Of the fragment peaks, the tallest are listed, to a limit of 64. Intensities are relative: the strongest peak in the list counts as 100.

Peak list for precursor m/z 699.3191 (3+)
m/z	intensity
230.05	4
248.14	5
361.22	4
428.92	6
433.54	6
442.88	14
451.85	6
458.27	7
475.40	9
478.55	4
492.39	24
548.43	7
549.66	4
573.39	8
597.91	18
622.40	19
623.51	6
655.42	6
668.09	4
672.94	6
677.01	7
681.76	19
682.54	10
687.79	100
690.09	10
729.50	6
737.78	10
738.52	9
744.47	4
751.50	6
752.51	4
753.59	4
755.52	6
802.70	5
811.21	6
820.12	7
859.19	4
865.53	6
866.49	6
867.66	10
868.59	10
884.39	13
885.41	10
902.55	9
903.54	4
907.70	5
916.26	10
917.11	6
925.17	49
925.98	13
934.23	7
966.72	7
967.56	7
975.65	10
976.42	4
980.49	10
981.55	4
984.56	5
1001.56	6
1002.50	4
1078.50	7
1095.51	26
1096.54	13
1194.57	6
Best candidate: TQDLDGNGTVDDNEFNLTK 99%
PTMs: none | Molecular formula: C86H134N24O37 | Precursor error: +0.6 ppm | Residues whose order the peaks leave open: T1-Q2, D3-L4, G6-N7, G8-T9
Fragment ions:
m/z 248.14: y2
m/z 361.22: y3
m/z 442.88: b9-H2O++
m/z 451.85: b9++
m/z 458.27: b4
m/z 475.40: y4
m/z 492.39: b10-H2O++
m/z 548.43: y9++
m/z 573.39: b5
m/z 597.91: y10++
m/z 622.40: y5
m/z 623.51: y5 isotope
m/z 677.01: y12++
m/z 737.78: b14++
m/z 744.47: b7
m/z 751.50: y6
m/z 752.51: y6 isotope
m/z 820.12: y15++
m/z 865.53: y7
m/z 867.66: y16-H2O++
m/z 884.39: b9-H2O
m/z 902.55: b9
m/z 903.54: b9 isotope
m/z 925.17: b17++
m/z 934.23: y17++
m/z 975.65: b18++
m/z 980.49: y8
m/z 981.55: y8 isotope
m/z 1001.56: b10
m/z 1002.50: b10 isotope
m/z 1078.50: y9-NH3
m/z 1095.51: y9
m/z 1096.54: y9 isotope
m/z 1194.57: y10

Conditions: Sample origin: Clostridioides difficile 050-P50-2011. Digestion enzyme: trypsin. Instrument: LTQ Orbitrap Elite; fragmentation: CID. Expect fragment mass errors of up to 0.5 m/z.